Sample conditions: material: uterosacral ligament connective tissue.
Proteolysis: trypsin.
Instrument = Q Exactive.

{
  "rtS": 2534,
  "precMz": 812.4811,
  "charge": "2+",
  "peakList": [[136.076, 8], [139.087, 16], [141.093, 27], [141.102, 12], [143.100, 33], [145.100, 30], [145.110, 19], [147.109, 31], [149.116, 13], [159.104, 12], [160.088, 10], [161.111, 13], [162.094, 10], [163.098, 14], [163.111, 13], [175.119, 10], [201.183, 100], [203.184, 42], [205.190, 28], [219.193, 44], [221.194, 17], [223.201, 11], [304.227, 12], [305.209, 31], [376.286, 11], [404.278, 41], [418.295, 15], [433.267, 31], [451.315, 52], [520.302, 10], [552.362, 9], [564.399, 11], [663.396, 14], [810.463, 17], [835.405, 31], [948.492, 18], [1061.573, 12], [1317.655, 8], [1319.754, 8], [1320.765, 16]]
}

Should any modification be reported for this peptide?
Yes, the peptide bears an iTRAQ 8-plex tag on the N-terminus and an iTRAQ 8-plex tag on K9.

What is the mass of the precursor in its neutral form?
From (m/z − 1.00728) × 2 we get 1622.948 Da.

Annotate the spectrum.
{"451.315": "y1", "404.278": "b1", "305.209": "tag ion", "810.463": "b5", "663.396": "b4", "376.286": "a1", "552.362": "y2", "136.076": "immonium Y"}

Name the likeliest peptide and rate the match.
[iTRAQ8plex]-VSTAFVYTK[iTRAQ8plex]
Est. probability: 0.99

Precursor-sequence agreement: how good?
Referenced to the computed m/z of 812.4819, the error is -1.0 ppm.

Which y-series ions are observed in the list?
y1 and y2.